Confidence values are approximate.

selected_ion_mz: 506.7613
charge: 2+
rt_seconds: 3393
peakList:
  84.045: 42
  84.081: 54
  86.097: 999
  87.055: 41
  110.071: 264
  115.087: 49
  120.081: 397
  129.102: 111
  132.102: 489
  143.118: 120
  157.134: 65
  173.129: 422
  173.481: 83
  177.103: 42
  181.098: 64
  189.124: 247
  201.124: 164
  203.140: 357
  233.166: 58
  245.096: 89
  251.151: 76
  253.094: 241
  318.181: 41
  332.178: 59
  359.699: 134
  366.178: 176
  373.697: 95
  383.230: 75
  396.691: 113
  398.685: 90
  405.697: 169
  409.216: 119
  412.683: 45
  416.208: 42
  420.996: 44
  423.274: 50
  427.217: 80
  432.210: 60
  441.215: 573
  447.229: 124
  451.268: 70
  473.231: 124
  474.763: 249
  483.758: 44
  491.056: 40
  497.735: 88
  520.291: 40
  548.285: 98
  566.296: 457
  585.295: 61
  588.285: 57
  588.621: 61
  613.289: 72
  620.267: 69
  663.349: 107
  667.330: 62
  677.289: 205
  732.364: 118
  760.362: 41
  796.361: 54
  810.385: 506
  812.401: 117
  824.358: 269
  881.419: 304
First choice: SLLHDPM(ox)AL
Reliability: 99%
Lower-ranked matches: none in contention
Elemental formula: C44H73N11O14S
Calculated monoisotopic mass: 1011.5059 Da
Error: +2.1 ppm
Explained intensity: 65%
Bonds covered: 6 of 8
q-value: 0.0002
Matched peaks:
86.097: imm(L/I)
110.071: imm(H)
132.102: y1
173.129: a2
201.124: b2
203.140: y2
245.096: internal PM(ox)
251.151: internal LH
253.094: internal HD
332.178: b6^2
366.178: internal LHD
383.230: y4-CH4SO
396.691: b7-H2O^2
405.697: b7^2
423.274: a4
432.210: b8-H2O^2
441.215: b8^2
447.229: y4
451.268: b4
474.763: p-CH4SO^2
548.285: b5-H2O
566.296: b5
663.349: b6
810.385: b7
812.401: y7
881.419: b8

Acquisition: Species sampled: Homo sapiens. Recorded for this sample: run type: fraction series; strain: SK-N-MC expressing HLA-A*02:01; material: cells; health: Ewing sarcoma; treatment: interferon gamma; dose: 100 IU/mL; time: 24 h; extract: HLA class I peptides (bb7.2 immunoprecipitation); fraction: 5. No protease step here; the peptides were measured undigested. Fragment spectra were generated by HCD and measured on Orbitrap Fusion.